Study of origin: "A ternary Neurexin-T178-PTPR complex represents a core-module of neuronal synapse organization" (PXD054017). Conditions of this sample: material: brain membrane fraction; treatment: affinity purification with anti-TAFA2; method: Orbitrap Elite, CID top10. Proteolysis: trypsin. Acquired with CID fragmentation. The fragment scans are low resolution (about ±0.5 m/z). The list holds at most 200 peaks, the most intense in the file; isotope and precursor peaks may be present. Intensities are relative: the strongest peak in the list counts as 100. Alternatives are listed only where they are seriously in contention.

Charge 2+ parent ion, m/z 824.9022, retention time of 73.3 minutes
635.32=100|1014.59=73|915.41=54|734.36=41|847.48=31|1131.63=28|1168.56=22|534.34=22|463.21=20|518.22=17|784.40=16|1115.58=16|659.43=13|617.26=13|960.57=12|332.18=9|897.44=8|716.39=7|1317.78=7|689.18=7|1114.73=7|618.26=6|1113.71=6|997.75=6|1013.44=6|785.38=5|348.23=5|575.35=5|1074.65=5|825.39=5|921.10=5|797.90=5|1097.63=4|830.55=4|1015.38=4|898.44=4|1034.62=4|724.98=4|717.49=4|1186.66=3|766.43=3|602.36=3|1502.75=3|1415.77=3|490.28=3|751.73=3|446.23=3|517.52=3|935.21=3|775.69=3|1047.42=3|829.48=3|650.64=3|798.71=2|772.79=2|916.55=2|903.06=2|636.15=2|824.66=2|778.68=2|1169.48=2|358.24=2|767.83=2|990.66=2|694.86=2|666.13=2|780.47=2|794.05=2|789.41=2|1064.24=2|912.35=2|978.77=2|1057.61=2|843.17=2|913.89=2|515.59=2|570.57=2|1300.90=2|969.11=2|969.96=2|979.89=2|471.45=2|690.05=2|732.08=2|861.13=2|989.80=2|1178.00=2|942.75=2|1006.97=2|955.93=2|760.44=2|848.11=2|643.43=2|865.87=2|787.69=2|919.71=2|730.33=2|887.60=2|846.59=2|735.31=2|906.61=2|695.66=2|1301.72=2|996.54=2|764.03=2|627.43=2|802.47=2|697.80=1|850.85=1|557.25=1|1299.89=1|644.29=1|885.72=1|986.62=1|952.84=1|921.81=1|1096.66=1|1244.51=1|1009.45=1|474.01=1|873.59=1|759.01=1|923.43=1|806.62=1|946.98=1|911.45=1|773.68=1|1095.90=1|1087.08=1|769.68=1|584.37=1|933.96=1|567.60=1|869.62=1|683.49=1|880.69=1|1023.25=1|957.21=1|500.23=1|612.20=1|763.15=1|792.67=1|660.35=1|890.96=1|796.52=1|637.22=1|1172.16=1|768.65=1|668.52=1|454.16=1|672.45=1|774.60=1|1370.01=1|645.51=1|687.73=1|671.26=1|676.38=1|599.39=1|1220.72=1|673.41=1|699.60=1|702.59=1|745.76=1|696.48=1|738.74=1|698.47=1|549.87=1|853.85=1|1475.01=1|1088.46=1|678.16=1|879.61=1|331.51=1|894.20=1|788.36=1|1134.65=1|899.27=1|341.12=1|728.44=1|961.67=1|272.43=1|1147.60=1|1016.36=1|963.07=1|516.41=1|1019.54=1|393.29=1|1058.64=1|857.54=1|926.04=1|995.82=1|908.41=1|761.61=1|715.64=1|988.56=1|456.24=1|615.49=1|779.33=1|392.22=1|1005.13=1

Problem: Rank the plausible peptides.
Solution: (fo)-TAMWGNLLVTADNSK
Confidence in the match: 90%

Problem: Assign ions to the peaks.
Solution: y3 348.23 | y4 463.21 | y5 534.34 | y6 635.32 | y7 734.36 | y8 847.48 | y9 960.57 | y10 1074.65 | y11 1131.63 | y12 1317.78 | y12²⁺ 659.43 | y13²⁺ 724.98 | b3 332.18 | b4 518.22 | b5 575.35 | b6 689.18 | b8 915.41 | b9 1014.59 | b10 1115.58 | b11 1186.66 | b13 1415.77 | y4-NH3 446.23 | y6-H2O 617.26 | y7-H2O 716.39 | y8-H2O 829.48 | y10-NH3 1057.61 | y11-H2O 1113.71 | b7-H2O 784.40 | b8-H2O 897.44 | b10-H2O 1097.63 | b11-H2O 1168.56 | a4 490.28 | y6 isotope 636.15 | b6 isotope 690.05 | y7-H2O isotope 717.49 | y7 isotope 735.31 | b8 isotope 916.55 | y9 isotope 961.67 | y10-NH3 isotope 1058.64 | b11-H2O isotope 1169.48

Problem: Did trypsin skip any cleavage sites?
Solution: No.